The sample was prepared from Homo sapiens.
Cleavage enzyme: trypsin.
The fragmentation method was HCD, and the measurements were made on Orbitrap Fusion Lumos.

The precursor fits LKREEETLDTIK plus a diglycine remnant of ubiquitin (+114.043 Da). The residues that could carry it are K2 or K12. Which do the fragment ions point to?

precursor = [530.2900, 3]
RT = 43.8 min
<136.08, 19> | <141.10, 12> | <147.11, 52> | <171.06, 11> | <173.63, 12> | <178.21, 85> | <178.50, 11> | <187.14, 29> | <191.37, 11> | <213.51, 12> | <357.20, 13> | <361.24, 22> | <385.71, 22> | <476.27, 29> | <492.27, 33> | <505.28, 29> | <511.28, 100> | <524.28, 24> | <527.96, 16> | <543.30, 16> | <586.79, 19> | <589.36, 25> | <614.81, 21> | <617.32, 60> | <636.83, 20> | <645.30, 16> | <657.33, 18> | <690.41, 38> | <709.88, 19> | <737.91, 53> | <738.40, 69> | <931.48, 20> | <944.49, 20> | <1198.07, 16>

The modified residue is K2: LK[GG]REEETLDTIK. The signal assigned to y1 at 147.11, y10 2+ at 617.32 and y6 at 690.41 is compatible with K2 and not with K12.

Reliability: 0.99
What each peak is: 738.40 = y11 2+; 617.32 = y10 2+; 147.11 = y1; 690.41 = y6; 476.27 = y4; 589.36 = y5; 524.28 = parent-H2O 3+; 385.71 = b5 2+; 361.24 = y3; 614.81 = b9 2+; 657.33 = int. K[GG]REE